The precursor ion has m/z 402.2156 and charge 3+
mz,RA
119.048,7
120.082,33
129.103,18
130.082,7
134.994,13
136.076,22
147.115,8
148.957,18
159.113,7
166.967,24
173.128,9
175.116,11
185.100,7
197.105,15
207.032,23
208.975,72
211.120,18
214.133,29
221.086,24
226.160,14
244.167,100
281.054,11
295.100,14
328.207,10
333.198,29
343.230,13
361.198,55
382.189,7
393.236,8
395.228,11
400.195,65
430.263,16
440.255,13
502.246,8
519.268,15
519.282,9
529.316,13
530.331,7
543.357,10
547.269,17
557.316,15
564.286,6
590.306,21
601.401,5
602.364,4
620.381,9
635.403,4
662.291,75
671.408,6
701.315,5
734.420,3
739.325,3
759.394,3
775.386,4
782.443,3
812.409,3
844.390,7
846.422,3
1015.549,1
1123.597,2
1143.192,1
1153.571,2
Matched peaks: y1 +K 147.115; y2 +P 244.167; y3 +V 343.230; y4 +S 430.263; y5 +L 543.357; b4 400.195; b5 +F 547.269; b6 +D 662.291; b7 +L 775.386; y1-18 129.103; b2-17 211.120; b4-18 382.189; b8-18 844.390; a5 519.268; imm F 120.082
Candidates, best first: {"ARGDFDLSVPK": "confident"}
Calculated monoisotopic mass: 1203.6248 Da; Intensity explained: 41%; Backbone bonds with an ion: 7 of 10; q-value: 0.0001; Precursor neutral mass: 1203.625 Da

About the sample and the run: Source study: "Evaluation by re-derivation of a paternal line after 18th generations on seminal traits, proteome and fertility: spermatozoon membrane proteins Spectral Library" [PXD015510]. Species sampled: Oryctolagus cuniculus cuniculus. Recorded for this sample: strain: paternal line R; material: spermatozoa. The protease here was trypsin. Tandem mass spectra were obtained on TripleTOF 5600.